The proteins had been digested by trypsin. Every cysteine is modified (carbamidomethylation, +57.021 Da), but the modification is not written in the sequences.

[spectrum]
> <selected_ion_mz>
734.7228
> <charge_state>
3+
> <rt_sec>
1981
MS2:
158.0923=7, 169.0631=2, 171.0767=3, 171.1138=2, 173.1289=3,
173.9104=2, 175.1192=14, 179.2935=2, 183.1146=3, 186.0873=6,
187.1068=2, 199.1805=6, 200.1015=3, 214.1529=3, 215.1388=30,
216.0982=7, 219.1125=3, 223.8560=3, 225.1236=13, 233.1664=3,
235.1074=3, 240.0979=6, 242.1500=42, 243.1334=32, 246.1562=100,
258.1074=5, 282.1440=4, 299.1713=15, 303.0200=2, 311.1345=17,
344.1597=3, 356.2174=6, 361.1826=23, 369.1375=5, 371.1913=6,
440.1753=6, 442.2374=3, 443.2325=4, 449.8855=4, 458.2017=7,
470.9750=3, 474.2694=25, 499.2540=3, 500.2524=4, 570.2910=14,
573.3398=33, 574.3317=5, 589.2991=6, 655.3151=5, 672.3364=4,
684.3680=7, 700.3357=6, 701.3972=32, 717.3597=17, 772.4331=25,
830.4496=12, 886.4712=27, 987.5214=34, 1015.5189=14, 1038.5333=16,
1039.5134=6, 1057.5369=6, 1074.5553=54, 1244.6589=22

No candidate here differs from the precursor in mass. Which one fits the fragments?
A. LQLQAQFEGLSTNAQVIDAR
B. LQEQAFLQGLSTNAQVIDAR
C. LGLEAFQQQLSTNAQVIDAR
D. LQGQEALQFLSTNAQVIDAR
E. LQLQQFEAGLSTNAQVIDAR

Which one? B, LQEQAFLQGLSTNAQVIDAR.

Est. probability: 99%
Labelled peaks: y1-NH3 158.0923, int GL 171.1138, y1 175.1192, int QG 186.0873, int QA 200.1015, a2 214.1529, int TN 216.0982, int AF 219.1125, b2-NH3 225.1236, int QE-H2O 240.0979, b2 242.1500, y2 246.1562, int QE 258.1074, int LQG 299.1713, y3-NH3 344.1597, y3 361.1826, b3 371.1913, y4 474.2694, b4 499.2540, b5 570.2910, y5 573.3398, y6-NH3 684.3680, b6-NH3 700.3357, y6 701.3972, b6 717.3597, y7 772.4331, b7 830.4496, y8 886.4712, y9 987.5214, b9 1015.5189, y10-NH3 1057.5369, y10 1074.5553, y12 1244.6589